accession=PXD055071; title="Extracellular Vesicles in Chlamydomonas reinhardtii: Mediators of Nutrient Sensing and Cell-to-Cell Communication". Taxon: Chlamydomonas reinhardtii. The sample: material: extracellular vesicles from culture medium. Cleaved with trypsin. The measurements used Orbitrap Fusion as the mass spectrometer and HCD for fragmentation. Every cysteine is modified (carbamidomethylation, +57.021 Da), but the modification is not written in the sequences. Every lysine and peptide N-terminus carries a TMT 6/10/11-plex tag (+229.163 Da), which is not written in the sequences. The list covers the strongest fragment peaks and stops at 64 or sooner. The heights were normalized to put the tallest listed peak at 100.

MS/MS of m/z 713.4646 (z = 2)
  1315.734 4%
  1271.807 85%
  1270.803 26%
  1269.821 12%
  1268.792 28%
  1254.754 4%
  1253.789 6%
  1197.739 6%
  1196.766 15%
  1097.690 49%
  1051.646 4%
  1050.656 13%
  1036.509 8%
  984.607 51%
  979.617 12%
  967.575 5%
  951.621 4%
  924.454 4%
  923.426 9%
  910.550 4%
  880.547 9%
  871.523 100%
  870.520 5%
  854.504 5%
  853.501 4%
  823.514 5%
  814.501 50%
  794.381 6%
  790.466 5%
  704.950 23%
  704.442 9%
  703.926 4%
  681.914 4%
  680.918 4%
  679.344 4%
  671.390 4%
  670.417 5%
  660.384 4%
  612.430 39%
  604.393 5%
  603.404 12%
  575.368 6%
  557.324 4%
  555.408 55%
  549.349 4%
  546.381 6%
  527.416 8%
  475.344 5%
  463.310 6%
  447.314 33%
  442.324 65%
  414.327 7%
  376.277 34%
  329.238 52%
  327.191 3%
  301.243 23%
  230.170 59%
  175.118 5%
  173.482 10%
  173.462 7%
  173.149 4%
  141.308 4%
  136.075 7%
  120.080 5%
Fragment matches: 376.277 [y1], 447.314 [y2], 546.381 [y3], 603.404 [y4], 814.501 [y6], 871.523 [y7], 984.607 [y8], 1097.690 [y9], 549.349 [y9(2+)], 329.238 [b1], 442.324 [b2], 555.408 [b3], 612.430 [b4], 880.547 [b7], 979.617 [b8], 1050.656 [b9], 854.504 [y7-NH3], 967.575 [y8-NH3], 301.243 [a1], 414.327 [a2], 527.416 [a3], 951.621 [a8], 704.950 [p-NH3(2+)], 230.170 [tag ion]
Sequence: VLLGPNGVAK [0.99]
Molecular formula: C60[13C]8H118N14[15N]2O16
Precursor mass error: +1.8 ppm
Share of listed intensity explained: 67%
Cleavages seen: 8 of 9
Source protein: malate dehydrogenase (MDH2, P93106)
Protein positions: 305-314
Species: Chlamydomonas reinhardtii
Neutral mass: 1424.915 Da
Residues the ladder does not order: P5-N6